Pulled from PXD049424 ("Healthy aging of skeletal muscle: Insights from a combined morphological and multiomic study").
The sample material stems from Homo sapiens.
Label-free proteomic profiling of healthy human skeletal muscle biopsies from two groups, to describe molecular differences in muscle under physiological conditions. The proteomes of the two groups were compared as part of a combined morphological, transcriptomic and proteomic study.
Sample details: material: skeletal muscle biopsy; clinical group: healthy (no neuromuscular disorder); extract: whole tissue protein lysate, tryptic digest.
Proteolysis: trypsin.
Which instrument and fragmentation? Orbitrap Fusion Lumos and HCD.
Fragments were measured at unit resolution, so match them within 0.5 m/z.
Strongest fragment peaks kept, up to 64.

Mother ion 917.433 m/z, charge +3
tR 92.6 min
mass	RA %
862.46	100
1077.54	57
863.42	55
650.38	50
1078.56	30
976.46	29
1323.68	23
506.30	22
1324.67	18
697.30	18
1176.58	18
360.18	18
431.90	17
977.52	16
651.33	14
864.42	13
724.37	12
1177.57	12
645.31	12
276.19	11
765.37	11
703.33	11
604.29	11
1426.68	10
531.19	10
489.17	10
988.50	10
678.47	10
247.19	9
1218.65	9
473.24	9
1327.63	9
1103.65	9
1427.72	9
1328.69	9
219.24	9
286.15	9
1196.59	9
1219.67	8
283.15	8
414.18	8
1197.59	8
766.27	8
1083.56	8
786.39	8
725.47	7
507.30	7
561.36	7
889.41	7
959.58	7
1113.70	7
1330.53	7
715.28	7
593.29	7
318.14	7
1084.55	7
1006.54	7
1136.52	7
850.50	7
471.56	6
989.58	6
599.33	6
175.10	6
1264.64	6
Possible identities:
1) YFKPGMPFDLMVFVTN(+0.98)PDGSPAYR: less likely
2) YFKPGMPFDLMVFVTNPDGSPAYR isolated at M+1: less likely
The 1 Da shift has two readings: isotope or deamidation.
Measured neutral mass: 2749.277 Da
Ion assignments, assuming the first:
175.10  y1
506.30  y4
650.38  y6
765.37  y7
862.46  y8
431.90  y8 2+
1078.56  y10
1177.57  y11
724.37  b6
1083.56  b9
1196.59  b10
1327.63  b11
1426.68  b12
959.58  y9-H2O
703.33  y13-H2O 2+
283.15  a2
489.17  y9 2+ or y4-NH3
507.30  y4 isotope
651.33  y6 isotope
725.47  b6 isotope
863.42  y8 isotope
1084.55  b9 isotope
1197.59  b10 isotope
1328.69  b11 isotope
1427.72  b12 isotope